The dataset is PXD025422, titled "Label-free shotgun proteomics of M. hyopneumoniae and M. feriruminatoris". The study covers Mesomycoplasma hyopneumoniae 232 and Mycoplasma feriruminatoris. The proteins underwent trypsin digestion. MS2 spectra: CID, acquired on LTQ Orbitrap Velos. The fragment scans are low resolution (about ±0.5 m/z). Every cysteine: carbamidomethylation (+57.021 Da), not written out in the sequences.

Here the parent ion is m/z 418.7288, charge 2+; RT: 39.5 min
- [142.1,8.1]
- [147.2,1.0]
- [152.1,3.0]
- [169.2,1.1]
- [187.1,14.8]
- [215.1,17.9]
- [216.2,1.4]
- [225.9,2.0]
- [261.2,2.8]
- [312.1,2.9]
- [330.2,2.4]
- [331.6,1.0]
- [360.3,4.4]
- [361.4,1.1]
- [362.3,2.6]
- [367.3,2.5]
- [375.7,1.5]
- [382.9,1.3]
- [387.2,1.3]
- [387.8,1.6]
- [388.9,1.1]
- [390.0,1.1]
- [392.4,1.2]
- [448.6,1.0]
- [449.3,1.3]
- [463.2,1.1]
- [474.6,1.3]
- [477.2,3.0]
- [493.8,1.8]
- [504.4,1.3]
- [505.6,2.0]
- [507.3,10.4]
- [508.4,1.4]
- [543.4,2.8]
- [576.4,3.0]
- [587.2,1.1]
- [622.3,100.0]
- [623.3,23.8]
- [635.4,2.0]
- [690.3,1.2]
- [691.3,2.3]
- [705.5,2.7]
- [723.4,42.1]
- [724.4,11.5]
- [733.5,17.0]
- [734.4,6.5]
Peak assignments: 187.1 = a2, 215.1 = b2, 261.2 = y2, 312.1 = b3-H2O, 330.2 = b3, 360.3 = y3, 361.4 = y3 isotope, 362.3 = y6++, 477.2 = b4, 507.3 = y4, 508.4 = y4 isotope, 576.4 = b5, 622.3 = y5, 623.3 = y5 isotope, 705.5 = y6-H2O, 723.4 = y6, 724.4 = y6 isotope
Assignment: ITDFVNK - 0.99
Formula: C38H61N9O12; Intensity explained: 77%; Bond coverage: 5 of 6; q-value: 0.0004; From protein: Uncharacterized protein (mhp478, Q600H7); Location: 411-417; Protein's organism: Mesomycoplasma hyopneumoniae; Neutral mass: 835.443 Da